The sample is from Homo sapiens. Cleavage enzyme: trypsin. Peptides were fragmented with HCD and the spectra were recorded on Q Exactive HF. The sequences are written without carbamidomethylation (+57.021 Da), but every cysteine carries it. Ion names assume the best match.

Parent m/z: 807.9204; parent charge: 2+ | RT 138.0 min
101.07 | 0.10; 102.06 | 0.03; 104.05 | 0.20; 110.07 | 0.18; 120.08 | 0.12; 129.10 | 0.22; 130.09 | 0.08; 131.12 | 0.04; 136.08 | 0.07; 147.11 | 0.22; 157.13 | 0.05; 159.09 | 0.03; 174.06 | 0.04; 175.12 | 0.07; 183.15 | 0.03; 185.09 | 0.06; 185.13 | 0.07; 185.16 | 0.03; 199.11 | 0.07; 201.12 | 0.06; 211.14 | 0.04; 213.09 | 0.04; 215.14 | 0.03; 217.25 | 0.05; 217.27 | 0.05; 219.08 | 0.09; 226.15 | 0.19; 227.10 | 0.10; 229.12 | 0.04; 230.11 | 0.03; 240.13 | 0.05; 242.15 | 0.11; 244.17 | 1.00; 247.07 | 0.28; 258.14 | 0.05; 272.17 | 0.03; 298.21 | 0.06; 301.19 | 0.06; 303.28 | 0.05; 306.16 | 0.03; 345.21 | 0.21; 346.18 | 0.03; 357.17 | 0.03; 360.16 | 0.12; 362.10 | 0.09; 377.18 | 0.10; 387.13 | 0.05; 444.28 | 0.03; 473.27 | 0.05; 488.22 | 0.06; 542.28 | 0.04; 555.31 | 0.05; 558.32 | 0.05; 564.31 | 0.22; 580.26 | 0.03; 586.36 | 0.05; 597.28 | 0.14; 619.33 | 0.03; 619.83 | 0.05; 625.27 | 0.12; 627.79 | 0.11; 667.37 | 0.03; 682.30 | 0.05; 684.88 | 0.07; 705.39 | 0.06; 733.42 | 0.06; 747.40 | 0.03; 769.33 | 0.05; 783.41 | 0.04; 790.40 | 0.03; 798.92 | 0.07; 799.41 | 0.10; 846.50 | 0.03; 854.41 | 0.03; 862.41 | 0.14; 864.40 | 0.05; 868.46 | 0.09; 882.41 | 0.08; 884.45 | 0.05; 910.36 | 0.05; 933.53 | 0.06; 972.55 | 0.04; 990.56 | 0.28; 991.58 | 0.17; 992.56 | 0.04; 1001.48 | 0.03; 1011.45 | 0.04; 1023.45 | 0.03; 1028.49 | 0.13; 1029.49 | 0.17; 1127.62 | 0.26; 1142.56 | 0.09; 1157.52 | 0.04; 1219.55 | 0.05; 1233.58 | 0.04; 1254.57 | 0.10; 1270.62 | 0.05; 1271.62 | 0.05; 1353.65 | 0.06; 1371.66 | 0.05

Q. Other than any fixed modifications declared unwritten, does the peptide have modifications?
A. No, none to report.

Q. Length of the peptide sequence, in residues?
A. The peptide is 14 residues long.

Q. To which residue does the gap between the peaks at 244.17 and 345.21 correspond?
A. gap=101.04; residue=threonine (T); residue mass=101.05

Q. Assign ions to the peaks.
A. 101.07 -> Q immonium, 104.05 -> M immonium, 110.07 -> H immonium, 120.08 -> F immonium, 129.10 -> y1-H2O+, 130.09 -> y1-NH3+, 147.11 -> y1+, 199.11 -> internal-TP, 201.12 -> internal-SL, 219.08 -> a2+, 226.15 -> y2-H2O+, 229.12 -> internal-DL, 230.11 -> internal-QT, 240.13 -> internal-GSL-H2O, 242.15 -> internal-LQ, 244.17 -> y2+, 247.07 -> b2+, 258.14 -> internal-GSL, 345.21 -> y3+, 357.17 -> internal-DLQ, 360.16 -> b3+, 473.27 -> y4+, 488.22 -> b4+, 555.31 -> y10-H2O++, 564.31 -> y10++, 586.36 -> y5+, 597.28 -> a5+, 619.33 -> y11-H2O++, 619.83 -> y11-NH3++, 625.27 -> b5+, 682.30 -> b6+, 684.88 -> y12++, 733.42 -> y6+, 769.33 -> b7+, 798.92 -> parent-H2O++, 799.41 -> parent-NH3++, 846.50 -> y7+, 854.41 -> a8+, 864.40 -> b8-H2O+, 882.41 -> b8+, 933.53 -> y8+, 972.55 -> y9-H2O+, 990.56 -> y9+, 1001.48 -> a9+, 1029.49 -> b9+, 1127.62 -> y10+, 1142.56 -> b10+, 1270.62 -> b11+, 1271.62 -> b11+ M+1, 1353.65 -> b12-H2O+, 1371.66 -> b12+

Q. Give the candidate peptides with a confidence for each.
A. {"MDLQHGSLFLQTPK": "near certain, 99%"}

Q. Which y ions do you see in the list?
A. y1, y2, y3, y4, y5, y6, y7, y8, y9, y10 and y12.

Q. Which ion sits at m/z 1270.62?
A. It is b11+ at m/z 1270.62: the first 11 residues (MDLQHGSLFLQ), charge 1+.

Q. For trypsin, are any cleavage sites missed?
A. None.